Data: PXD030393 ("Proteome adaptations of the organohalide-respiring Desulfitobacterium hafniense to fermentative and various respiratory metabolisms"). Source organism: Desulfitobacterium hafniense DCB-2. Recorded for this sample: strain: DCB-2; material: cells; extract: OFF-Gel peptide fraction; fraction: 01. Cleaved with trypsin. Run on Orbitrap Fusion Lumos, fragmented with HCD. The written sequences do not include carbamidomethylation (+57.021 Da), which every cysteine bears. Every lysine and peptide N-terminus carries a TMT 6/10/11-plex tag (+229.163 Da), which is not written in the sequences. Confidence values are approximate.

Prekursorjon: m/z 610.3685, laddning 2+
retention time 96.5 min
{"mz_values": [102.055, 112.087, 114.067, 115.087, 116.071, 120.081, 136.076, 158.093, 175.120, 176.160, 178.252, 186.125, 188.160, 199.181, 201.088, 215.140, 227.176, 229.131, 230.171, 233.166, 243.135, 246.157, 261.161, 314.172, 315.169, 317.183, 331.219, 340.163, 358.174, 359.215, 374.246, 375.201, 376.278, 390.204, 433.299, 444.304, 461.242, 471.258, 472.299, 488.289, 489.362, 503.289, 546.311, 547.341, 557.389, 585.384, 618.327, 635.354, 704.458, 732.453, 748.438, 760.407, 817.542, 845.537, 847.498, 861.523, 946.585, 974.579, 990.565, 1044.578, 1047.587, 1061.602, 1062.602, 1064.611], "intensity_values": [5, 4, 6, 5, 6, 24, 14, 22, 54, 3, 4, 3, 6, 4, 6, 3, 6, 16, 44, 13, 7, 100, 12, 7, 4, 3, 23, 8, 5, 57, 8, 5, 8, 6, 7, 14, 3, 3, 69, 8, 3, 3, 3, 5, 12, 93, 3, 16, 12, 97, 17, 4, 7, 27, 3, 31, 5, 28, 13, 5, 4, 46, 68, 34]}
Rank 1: ELIFIEAR
Estimated probability: 0.99
Elemental formula: C54[13C]4H95N12[15N]O15; Share of listed intensity explained: 77%; Source protein: Beta-lactamase domain protein (Dhaf_1187, B8G130); Protein positions: 135-142; Measured neutral mass: 1218.722 Da; Order taken from the database: none
What each peak is:
immonium E	102.055
immonium R-NH3	112.087
immonium F	120.081
y_1-NH3+	158.093
y_1+	175.120
internal-LI-CO	199.181
internal-EA	201.088
internal-IE-CO	215.140
internal-LI	227.176
y_2-NH3+	229.131
tag ion	230.171
internal-IF-CO	233.166
internal-IE	243.135
y_2+	246.157
internal-IF	261.161
internal-IEA	314.172
a_1+	331.219
y_3-NH3+	358.174
b_1+	359.215
internal-LIF	374.246
y_3+	375.201
internal-FIE	390.204
a_2+	444.304
internal-FIEA	461.242
y_4-NH3+	471.258
b_2+	472.299
y_4+	488.289
internal-IFIE	503.289
a_3+	557.389
b_3+	585.384
y_5-NH3+	618.327
y_5+	635.354
a_4+	704.458
b_4+	732.453
y_6+	748.438
a_5+	817.542
b_5+	845.537
y_7+	861.523
a_6+	946.585
b_6+	974.579